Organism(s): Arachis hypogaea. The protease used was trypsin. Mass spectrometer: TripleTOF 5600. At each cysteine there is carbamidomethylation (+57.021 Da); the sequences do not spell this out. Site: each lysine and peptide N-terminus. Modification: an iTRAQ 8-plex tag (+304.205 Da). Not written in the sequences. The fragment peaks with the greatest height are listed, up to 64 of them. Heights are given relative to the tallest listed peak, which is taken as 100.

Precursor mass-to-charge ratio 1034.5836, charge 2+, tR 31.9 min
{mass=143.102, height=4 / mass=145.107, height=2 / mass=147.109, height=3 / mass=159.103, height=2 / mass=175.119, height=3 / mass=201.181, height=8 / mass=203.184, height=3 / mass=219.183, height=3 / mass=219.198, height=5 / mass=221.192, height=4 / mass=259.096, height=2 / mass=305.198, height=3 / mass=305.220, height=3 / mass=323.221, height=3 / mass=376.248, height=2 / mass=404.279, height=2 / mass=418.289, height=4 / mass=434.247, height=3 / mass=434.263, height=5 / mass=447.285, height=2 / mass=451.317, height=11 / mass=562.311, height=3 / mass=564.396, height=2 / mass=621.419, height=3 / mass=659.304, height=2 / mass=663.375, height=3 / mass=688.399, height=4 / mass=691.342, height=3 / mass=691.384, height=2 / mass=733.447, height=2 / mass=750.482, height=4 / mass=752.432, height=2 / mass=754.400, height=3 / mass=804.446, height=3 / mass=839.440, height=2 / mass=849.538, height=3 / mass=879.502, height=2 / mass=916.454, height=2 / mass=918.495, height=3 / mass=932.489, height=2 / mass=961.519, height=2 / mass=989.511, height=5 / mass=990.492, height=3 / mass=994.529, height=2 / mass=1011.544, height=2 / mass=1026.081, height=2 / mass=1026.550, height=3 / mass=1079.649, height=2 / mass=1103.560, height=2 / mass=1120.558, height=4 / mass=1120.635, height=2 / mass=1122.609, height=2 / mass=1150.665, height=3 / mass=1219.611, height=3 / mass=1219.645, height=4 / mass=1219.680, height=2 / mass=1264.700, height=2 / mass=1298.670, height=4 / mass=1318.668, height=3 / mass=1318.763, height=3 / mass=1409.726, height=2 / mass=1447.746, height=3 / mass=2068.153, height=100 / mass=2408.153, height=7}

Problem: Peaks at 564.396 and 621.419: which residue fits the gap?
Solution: That is a gap of 57.023, so it matches glycine (G) (residue mass 57.021).

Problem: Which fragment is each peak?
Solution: y1 +K = 451.32; y2 +I = 564.40; y3 +G = 621.42; y5 +VE = 849.54; y7 +MV = 1079.65; y8 +A = 1150.67; y9 +N = 1264.70; b1 +E = 434.26; b2 +Q = 562.31; b4 +EL = 804.45; b5 +N = 918.50; b6 +A = 989.51; b7 +M = 1120.56; b8 +V = 1219.65; b10 +VE = 1447.75; y4-NH3 = 733.45; a6 = 961.52; prec-NH3++ = 1026.08; prec = 2068.15

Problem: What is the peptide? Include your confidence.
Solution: EQELNAMVVEGIK
Confidence in the match: very high

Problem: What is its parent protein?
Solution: Uncharacterized protein (Ahy_A04g017756, A0A445DBY4), residues 258 to 270.

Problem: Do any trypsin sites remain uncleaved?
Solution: There are none.

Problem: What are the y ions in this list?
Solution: y1, y2, y3, y5, y7, y8 and y9.

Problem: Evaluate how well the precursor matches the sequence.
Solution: Expected m/z 1034.5821; deviation +1.5 ppm.